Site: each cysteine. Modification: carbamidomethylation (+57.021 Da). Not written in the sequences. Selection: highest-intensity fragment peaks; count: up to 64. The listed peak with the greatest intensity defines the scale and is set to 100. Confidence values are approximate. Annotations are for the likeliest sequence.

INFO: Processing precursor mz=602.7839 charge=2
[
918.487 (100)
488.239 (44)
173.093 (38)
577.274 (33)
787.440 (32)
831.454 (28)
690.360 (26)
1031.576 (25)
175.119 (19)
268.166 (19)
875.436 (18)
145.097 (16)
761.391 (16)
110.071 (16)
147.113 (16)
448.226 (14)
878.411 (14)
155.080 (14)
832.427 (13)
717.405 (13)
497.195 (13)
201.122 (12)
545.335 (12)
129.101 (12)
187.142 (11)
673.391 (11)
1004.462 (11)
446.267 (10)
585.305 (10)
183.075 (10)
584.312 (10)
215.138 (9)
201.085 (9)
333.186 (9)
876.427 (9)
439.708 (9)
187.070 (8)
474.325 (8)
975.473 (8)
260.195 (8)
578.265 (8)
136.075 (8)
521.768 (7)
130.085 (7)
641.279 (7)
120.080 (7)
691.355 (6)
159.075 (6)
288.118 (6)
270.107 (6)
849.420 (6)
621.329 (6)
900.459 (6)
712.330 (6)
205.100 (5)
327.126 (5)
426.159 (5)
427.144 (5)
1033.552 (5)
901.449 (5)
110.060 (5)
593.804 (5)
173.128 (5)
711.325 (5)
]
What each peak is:
- 175.119: y1+ +R
- 448.226: y3+ +SW
- 577.274: y4+ +E
- 690.360: y5+ +I
- 761.391: y6+ +A
- 875.436: y7+ +N
- 1004.462: y8+ +E
- 201.085: b2+ +EA
- 183.075: b2-H2O+
- 426.159: b4-H2O+
- 427.144: b4-NH3+
- 497.195: b5-H2O+
- 173.093: a2+
Assignment: EAENAIESWR
Reliability: 0.99
Precursor mass error: +1.0 ppm
Bonds covered: 7 of 9
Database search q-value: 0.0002
Species: Mus musculus
Precursor neutral mass: 1203.553 Da

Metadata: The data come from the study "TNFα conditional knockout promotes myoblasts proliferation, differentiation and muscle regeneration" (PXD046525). Organism: Mus musculus. The sample: material: primary myoblasts; genotype: floxed control (Tnf flox); time: 2 days differentiation; extract: cytoplasmic protein fraction. The sample was digested using trypsin. The measurements used Orbitrap Exploris 480 as the mass spectrometer and HCD for fragmentation.